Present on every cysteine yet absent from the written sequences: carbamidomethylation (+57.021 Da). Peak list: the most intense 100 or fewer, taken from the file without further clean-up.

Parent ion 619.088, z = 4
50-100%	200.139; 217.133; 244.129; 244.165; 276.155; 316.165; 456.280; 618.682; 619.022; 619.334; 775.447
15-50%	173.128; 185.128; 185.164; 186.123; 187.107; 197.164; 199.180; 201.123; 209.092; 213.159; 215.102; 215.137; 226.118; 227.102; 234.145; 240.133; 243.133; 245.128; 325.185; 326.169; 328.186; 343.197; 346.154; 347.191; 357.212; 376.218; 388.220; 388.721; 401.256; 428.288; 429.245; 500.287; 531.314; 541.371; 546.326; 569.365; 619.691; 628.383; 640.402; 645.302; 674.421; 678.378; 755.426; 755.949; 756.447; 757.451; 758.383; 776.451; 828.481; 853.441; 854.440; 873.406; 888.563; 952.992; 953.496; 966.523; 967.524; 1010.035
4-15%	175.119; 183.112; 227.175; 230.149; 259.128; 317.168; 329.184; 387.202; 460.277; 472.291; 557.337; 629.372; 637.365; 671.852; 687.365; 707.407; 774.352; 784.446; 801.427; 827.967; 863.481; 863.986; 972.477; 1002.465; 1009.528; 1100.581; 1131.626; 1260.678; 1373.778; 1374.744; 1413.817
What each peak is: 276.155 y2 +KE, 347.191 y3 +A, 460.277 y4 +I, 531.314 y5 +A, 678.378 y6 +F, 388.220 y7^2+ +P, 1131.626 y10 +VEK, 1260.678 y11 +E, 1373.778 y12 +I, 952.992 y17^2+, 1009.528 y18^2+ +I, 244.129 b2 +KD, 343.197 b3 +V, 456.280 b4 +I, 569.365 b5 +I, 640.402 b6 +A, 755.426 b7 +D, 972.477 b9 +CG, 1100.581 b10 +K, 671.852 b12^2+ +IE, 259.128 y2-NH3, 329.184 y3-H2O, 226.118 b2-H2O, 227.102 b2-NH3, 325.185 b3-H2O, 326.169 b3-NH3, 428.288 a4, 541.371 a5, 316.165 int(PFA), 328.186 int(DVI), 346.154 int(CGK), 357.212 int(VEK), 429.245 int(PFAI), 500.287 int(PFAIA), 628.383 int(PFAIAK), 317.168 int(PFA) 13C, 388.721 y7^2+ 13C, 953.496 y17^2+ 13C, 1010.035 y18^2+ 13C
Candidates, best first: {"KDVIIADCGKIEVEKPFAIAKE": 0.99}
Modified residues: only the fixed ones; Elemental formula: C111H185N27O34S; Explained intensity: 39%; Species: Homo sapiens; Residues whose order the peaks leave open: K1-D2, C8-G9, V13-K15, K21-E22

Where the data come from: The specimen is from Homo sapiens. Recorded for this sample: clinical group: rheumatoid arthritis; material: CD4+ T cells; method: LC-MS/MS Q Exactive. Ion dissociation was performed by HCD.